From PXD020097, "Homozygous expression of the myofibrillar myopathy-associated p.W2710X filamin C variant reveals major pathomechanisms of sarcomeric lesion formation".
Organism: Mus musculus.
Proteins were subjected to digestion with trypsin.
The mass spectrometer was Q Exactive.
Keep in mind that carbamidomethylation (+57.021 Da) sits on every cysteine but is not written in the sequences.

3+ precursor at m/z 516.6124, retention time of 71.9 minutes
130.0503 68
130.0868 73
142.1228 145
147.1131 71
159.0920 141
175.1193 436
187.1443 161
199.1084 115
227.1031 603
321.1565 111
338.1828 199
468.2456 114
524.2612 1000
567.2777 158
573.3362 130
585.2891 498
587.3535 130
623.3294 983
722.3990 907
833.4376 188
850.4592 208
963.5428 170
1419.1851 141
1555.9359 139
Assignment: ITGSPEIQVVWYR
Estimated probability: 99%
Modified residues: none | Formula: C72H110N18O20 | Theoretical neutral mass: 1546.8144 Da | Mass error: +0.6 ppm | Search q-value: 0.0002
Peaks accounted for:
  524.2612 y3
  623.3294 y4
  722.3990 y5
  227.1031 internal-PE
  585.2891 b6
  175.1193 y1
  850.4592 y6
  338.1828 y2
  833.4376 y6-NH3
  963.5428 y7
  187.1443 a2
  567.2777 b6-H2O
  159.0920 imm. W
  199.1084 internal-PE-CO
  468.2456 internal-PEIQ
  321.1565 y2-NH3